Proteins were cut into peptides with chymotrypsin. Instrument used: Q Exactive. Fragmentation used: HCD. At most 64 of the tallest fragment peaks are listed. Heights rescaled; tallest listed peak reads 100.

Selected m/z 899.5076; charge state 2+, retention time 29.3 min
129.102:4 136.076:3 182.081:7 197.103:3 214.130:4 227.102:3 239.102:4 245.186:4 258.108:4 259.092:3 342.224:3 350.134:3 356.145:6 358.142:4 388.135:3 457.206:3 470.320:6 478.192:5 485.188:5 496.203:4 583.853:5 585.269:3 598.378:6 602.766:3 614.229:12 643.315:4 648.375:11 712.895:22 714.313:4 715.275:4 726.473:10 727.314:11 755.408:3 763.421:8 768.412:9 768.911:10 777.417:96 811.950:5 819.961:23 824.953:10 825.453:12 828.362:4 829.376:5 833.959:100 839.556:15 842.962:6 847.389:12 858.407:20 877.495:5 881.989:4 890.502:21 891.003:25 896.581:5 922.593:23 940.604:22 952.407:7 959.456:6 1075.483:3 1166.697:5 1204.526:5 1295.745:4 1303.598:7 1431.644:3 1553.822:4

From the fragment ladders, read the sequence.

A neutral mass of 1797.001 Da follows from the precursor at m/z 899.5076 with charge 2+.

Starting from water plus a proton (19.018), the y series reads from the C-terminus:
y2 245.186: +226.168 = possibly L/I + L/I
y ion 858.407: +613.221 = a gap that this step does not resolve
y ion 959.456: +101.049 = T
MH+ - last y ion: 838.55 = a gap that this step does not resolve

b ladder (N-terminus first), start = proton (1.007):
b2 214.130: +213.123 = a gap (could be G + R, or N + V, in either order)
b3 342.224: +128.094 = K
b4 470.320: +128.096 = K
b ion 598.378: +128.058 = a gap (could be Q, or A + G, in either order)
b ion 726.473: +128.095 = K
b ion 839.556: +113.083 = L/I
b ion 940.604: +101.048 = T
b ion 1166.697: +226.093 = a gap (could be E + P, in either order)
b ion 1295.745: +129.048 = E
b ion 1553.822: +258.077 = possibly E + E
From the last b ion to the whole peptide (MH+ - H2O): 226.18 = possibly L/I + L/I

From these steps alone: <213.123>KK<128.058>KLT<226.093>E<258.077><226.168>. I and L are not distinguished.

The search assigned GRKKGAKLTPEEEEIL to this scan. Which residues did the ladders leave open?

- GR: calculated 213.123, observed 213.123
- GA: calculated 128.059, observed 128.058
- PE: calculated 226.095, observed 226.093
- EE: calculated 258.085, observed 258.077
- IL: calculated 226.168, observed 226.168
The peptide's calculated mass is 1797.000 Da.

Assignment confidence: almost certain
Peak annotations: 245.186: y2 +IL | 858.407: y7 | 959.456: y8 +T | 214.130: b2 +GR | 342.224: b3 +K | 470.320: b4 +K | 598.378: b6 +GA | 726.473: b7 +K | 839.556: b8 +L | 940.604: b9 +T | 1166.697: b11 +PE | 583.853: b11++ | 1295.745: b12 +E | 648.375: b12++ | 712.895: b13++ +E | 1553.822: b14 +E | 777.417: b14++ | 833.959: b15++ +I | 197.103: b2-NH3 | 922.593: b9-H2O | 768.412: b14-H2O++ | 768.911: b14-NH3++ | 824.953: b15-H2O++ | 825.453: b15-NH3++ | 890.502: precursor-H2O++ | 227.102: int(PE) | 259.092: int(EE) | 356.145: int(PEE) | 388.135: int(EEE) | 485.188: int(PEEE) | 614.229: int(PEEEE) | 727.314: int(PEEEEI) | 891.003: precursor-H2O++ 13C